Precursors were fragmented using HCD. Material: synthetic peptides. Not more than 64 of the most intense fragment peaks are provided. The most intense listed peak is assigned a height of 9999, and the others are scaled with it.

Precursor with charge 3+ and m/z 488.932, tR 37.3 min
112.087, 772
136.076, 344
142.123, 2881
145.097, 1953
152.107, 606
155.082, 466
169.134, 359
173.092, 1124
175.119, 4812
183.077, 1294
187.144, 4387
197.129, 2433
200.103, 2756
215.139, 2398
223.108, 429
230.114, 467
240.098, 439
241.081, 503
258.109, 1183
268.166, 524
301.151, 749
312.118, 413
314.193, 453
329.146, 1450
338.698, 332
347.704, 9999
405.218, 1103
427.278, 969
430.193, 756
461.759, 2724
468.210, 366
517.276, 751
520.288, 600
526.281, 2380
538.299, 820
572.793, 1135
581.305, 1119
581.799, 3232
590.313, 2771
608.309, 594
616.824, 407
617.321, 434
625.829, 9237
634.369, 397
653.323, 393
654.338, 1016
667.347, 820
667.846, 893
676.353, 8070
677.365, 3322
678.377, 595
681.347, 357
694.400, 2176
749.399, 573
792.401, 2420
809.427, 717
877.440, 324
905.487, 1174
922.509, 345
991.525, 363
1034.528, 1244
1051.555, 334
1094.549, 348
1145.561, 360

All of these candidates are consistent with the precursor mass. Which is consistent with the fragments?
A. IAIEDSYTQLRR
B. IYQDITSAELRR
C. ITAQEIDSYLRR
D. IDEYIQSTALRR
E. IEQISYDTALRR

C. Totals of matched b and y ions: 2 for A, 3 for B, 13 for C, 2 for D and 2 for E.

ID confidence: 99%
Fragment annotation: 112.087: imm. R-NH3; 136.076: imm. Y; 145.097: internal TA-CO; 155.082: internal TA-H2O; 173.092: internal TA; 175.119: y1; 187.144: a2; 197.129: b2-H2O; 200.103: internal AQ; 215.139: b2; 230.114: internal QE-CO; 240.098: internal QE-H2O; 258.109: internal QE; 268.166: b3-H2O; 301.151: internal TAQ; 314.193: y2-NH3; 329.146: internal AQE; 338.698: y5-H2O(2+); 347.704: y5(2+); 405.218: y6(2+); 427.278: y3-NH3; 430.193: internal TAQE; 461.759: y7(2+); 517.276: y8-H2O(2+); 520.288: internal SYLR; 526.281: y8(2+); 581.305: y9-H2O(2+); 581.799: y9-NH3(2+); 590.313: y9(2+); 616.824: y10-H2O(2+); 617.321: y10-NH3(2+); 625.829: y10(2+); 667.347: y11-H2O(2+); 667.846: y11-NH3(2+); 676.353: y11(2+); 694.400: y5; 792.401: y6-NH3; 809.427: y6; 905.487: y7-NH3; 922.509: y7; 1034.528: y8-NH3; 1051.555: y8